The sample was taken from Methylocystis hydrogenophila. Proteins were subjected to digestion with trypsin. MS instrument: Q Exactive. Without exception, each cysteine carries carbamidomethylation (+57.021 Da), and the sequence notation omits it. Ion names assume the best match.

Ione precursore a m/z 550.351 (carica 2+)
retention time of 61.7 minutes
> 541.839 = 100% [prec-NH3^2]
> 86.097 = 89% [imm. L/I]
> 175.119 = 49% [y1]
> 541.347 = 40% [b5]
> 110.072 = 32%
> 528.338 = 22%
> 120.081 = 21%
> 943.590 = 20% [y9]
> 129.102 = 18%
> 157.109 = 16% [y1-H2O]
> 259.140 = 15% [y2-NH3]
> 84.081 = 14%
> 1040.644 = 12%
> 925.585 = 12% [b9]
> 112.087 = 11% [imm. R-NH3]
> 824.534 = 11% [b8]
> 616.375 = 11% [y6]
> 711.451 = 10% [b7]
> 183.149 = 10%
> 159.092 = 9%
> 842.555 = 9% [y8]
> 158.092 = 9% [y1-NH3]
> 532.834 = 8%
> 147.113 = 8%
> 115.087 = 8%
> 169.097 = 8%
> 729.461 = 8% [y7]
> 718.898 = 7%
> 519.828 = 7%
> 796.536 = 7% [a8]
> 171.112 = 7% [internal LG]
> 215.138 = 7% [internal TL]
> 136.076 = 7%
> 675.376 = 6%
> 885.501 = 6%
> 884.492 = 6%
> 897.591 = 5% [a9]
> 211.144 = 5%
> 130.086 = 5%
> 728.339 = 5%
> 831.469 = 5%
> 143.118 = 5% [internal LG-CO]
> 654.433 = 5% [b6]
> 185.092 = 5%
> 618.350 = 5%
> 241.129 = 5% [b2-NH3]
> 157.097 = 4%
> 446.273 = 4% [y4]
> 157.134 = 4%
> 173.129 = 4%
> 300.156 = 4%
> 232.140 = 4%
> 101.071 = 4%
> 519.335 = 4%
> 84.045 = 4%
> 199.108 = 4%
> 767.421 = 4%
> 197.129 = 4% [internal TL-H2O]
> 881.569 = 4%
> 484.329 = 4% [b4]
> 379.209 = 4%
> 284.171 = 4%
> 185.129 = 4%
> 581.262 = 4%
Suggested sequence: RTLLGLGLTR [high, 99%]
Calculated mass: 1098.6873 Da | Cleavages seen: 9 of 9 | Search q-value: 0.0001 | Protein: Large ribosomal subunit protein uL30 (rpmD, A0A3G8M686) | Position in protein: 25-34 | Precursor neutral mass: 1098.687 Da | Order not shown by the fragments: none